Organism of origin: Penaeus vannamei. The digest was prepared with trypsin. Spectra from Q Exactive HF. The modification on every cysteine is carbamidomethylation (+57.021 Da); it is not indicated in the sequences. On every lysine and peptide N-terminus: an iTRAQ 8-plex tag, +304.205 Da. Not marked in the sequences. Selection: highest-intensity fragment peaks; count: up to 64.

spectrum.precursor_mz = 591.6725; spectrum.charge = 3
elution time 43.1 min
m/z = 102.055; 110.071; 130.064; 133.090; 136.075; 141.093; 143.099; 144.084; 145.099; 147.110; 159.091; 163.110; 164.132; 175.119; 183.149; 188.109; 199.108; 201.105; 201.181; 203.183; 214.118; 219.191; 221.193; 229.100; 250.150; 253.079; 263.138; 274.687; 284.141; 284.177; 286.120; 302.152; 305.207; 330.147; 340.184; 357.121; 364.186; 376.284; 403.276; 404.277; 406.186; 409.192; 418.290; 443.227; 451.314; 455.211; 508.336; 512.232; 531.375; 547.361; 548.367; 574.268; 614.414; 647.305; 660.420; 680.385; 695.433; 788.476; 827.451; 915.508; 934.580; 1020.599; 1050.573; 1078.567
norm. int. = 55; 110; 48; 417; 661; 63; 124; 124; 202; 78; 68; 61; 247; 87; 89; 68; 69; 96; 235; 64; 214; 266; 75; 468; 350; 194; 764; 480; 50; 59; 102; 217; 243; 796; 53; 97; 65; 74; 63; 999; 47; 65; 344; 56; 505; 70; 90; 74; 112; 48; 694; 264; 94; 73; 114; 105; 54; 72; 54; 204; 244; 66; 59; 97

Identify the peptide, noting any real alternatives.
VPIEDGYFPK
Chance of being right: 99%
Not ruled out: -

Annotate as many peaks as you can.
y1	451.314
y2	548.367
y2++	274.687
y3	695.433
b1	404.277
b3	614.414
b6	915.508
b7	1078.567
a1	376.284
a7	1050.573
internal PIE	340.184
internal PIED	455.211
internal PIEDG	512.232
immonium E	102.055
immonium Y	136.075

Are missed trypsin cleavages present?
Zero.

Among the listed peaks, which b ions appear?
b1, b3, b6 and b7.